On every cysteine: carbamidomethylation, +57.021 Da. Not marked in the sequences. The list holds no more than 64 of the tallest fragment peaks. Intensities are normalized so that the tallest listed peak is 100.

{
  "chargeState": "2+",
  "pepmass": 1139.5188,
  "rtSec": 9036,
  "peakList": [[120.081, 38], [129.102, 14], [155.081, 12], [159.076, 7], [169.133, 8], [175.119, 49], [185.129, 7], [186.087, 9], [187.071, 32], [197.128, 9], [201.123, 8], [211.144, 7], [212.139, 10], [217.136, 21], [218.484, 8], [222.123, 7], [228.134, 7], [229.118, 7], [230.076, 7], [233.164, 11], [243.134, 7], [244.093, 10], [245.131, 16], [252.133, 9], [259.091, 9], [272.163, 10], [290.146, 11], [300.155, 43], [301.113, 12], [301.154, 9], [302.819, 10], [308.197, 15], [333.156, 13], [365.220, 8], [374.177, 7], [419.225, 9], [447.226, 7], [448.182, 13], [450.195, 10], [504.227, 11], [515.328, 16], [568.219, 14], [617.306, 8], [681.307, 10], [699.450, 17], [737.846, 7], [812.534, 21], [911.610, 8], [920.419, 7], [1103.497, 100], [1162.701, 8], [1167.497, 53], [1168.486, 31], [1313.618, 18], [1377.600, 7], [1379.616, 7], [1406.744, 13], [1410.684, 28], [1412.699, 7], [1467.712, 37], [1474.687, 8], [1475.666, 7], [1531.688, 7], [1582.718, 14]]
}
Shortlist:
* GELFGQDGPPLPSGNMLMM(ox)DR, 50%
* GELFGQDGPPLPSGNMLM(ox)MDR, 50%
Source protein: 3-hydroxydecanoyl-[acyl-carrier-protein] dehydratase (fabA, B4EVD3) | Protein positions: 19-39 | Taxon: Proteus mirabilis | Observed mass: 2277.023 Da
Matched peaks (best match):
imm. F	120.081
a2+	159.076
y1+	175.119
b2+	187.071
int(GPP)	252.133
a3+	272.163
y2+	290.146
b3+	300.155
int(GQD)	301.113
int(PPL)	308.197
int(FGQ)	333.156
int(GPPL)	365.220
b4+	447.226
int(FGQD)	448.182
y4-CH4SO+	504.227
y4+	568.219
y5-CH4SO+	617.306
y5+	681.307
y13++	737.846
y10-CH4SO+	1103.497
y10+	1167.497
y13-CH4SO+	1410.684
y14-CH4SO+	1467.712
y13+	1474.687

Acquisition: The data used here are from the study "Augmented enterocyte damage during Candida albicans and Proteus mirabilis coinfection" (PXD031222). Species in the dataset: Candida albicans and Proteus mirabilis HI4320. The protease here was trypsin. The instrument used was Q Exactive HF.